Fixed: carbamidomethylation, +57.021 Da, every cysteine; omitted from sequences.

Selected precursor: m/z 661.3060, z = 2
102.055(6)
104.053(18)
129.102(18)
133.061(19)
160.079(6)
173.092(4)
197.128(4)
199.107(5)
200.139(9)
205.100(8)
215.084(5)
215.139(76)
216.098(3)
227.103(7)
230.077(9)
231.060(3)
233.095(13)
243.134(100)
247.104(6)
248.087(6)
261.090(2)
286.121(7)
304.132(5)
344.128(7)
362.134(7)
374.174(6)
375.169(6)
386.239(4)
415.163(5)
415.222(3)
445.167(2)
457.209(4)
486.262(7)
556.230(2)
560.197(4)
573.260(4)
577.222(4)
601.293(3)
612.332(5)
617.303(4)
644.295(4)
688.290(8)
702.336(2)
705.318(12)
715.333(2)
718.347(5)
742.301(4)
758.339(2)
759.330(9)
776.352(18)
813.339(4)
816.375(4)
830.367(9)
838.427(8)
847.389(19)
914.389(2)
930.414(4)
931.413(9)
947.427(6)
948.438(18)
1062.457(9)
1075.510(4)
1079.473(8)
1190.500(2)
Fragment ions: 243.134 b2 | 215.139 a2 | 133.061 y1 | 847.389 y8 | 948.438 y9 | 776.352 y7 | 104.053 immonium M | 233.095 MT internal | 705.318 y6 | 759.330 y7-NH3 | 931.413 y9-NH3 | 1062.457 y10-NH3 | 830.367 y8-NH3 | 230.077 y2-NH3 | 200.139 AK internal | 1079.473 y10 | 688.290 y6-NH3 | 205.100 MT-CO internal | 362.134 y3 | 286.121 MTA-H2O internal | 375.169 MTAA internal | 247.104 y2 | 374.174 b3 | 102.055 immonium E | 215.084 MT-H2O internal | 304.132 MTA internal | 560.197 y5-NH3 | 577.222 y5 | 457.209 b4-H2O | 173.092 TA internal | 1075.510 b10 | 216.098 NT internal | 445.167 y4-H2O | 758.339 y7-H2O | 261.090 EM internal | 1190.500 y11-H2O
Candidates, best first:
1. LEMTAAKNTN(+0.98)NN: likely, 70%
2. LEMTAAKNTNN(+0.98)N: long shot, 20%
3. LEMTAAKN(+0.98)TNNN: long shot, 10%
Taxon: Homo sapiens

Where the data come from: Organism(s): Homo sapiens. Recorded for this sample: material: ejaculated spermatozoa. Fragmentation technique: HCD.